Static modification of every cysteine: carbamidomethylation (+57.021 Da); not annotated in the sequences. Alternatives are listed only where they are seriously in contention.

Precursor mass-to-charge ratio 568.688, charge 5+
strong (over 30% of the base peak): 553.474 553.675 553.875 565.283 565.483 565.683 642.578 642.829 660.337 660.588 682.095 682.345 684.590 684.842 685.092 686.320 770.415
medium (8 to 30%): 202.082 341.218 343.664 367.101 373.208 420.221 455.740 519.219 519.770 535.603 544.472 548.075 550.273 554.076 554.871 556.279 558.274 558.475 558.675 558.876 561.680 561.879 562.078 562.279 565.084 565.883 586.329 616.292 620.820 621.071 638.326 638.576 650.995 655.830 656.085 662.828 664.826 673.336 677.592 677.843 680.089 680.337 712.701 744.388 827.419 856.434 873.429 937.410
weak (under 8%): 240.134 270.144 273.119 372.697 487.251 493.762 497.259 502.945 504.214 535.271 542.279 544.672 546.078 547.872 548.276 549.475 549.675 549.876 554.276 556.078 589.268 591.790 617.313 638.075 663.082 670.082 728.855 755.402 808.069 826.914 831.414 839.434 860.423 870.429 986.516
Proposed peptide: NSASSEKGKTKDRDYSVLEKENPEK (0.99)
Intensity explained: 19%; Backbone bonds with an ion: 12 of 24; Source protein: E3 ubiquitin-protein ligase RBBP6 (RBBP6, Q7Z6E9); Organism: Homo sapiens; Neutral mass: 2838.404 Da; Residues the ladder does not order: N1-S2, S5-E6, G8-K9, T10-V17, P23-K25
Interpreted peaks:
373.208  y3
487.251  y4
616.292  y5
744.388  y6
372.697  y6^2
873.429  y7
986.516  y8
493.762  y8^2
650.995  y16^3
712.701  y18^3
755.402  y19^3
827.419  y21^3
856.434  y22^3
202.082  b2
273.119  b3
565.084  precursor-H2O^5
565.283  precursor-NH3^5
565.483  precursor-NH3^5 13C
565.683  precursor-NH3^5 13C2
565.883  precursor-NH3^5 13C3

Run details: The sample originates from Homo sapiens. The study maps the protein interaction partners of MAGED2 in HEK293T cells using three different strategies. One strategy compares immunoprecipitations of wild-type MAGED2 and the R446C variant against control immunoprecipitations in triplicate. Experimental condition: strain: HEK293T; material: cells. Digested with trypsin. Dissociation method: HCD.